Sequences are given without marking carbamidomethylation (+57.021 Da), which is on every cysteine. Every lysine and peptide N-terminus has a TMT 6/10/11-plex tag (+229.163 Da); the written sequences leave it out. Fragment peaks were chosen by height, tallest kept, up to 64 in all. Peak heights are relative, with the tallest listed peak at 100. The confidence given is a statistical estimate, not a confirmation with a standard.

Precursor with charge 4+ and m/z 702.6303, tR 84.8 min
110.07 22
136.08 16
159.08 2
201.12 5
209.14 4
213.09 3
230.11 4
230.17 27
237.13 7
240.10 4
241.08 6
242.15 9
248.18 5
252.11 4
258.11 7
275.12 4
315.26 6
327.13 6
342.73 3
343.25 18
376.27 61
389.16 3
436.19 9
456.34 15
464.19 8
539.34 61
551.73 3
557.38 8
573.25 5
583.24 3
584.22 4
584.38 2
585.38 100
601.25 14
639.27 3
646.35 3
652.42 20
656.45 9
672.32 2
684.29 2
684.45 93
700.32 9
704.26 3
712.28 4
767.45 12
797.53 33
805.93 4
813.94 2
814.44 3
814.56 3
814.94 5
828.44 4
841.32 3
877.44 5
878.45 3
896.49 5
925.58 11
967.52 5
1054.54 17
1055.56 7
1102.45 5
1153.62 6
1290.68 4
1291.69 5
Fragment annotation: y1 (376.27), y2 (539.34), y3 (652.42), y4 (767.45), y5 (896.49), y6 (967.52), y8 (1153.62), y9 (1290.68), y13²⁺ (877.44), b1 (343.25), b2 (456.34), b3 (585.38), b4 (684.45), b5 (797.53), b6 (925.58), a1 (315.26), a3 (557.38), a4 (656.45), internal SA (159.08), internal HV-CO (209.14), internal PD (213.09), internal QE-CO (230.11), internal HV (237.13), internal QE-H2O (240.10), internal LQ (242.15), internal NH (252.11), internal QE (258.11), internal HH (275.12), internal PDN (327.13), internal NHH (389.16), internal PDNH (464.19), internal PDNHH (601.25), internal PDNHHV (700.32), H immonium (110.07), Y immonium (136.08), tag ion (230.17), y9 M+1 (1291.69)
Suggested sequence: ILEVLQEPDNHHVSAEDLYK (confidence 99%)
Molecular formula: C120[13C]8H201N29[15N]2O39
Mass error: +0.5 ppm
Backbone bonds with an ion: 15 of 19
Precursor neutral mass: 2806.492 Da

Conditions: The proteins underwent trypsin digestion.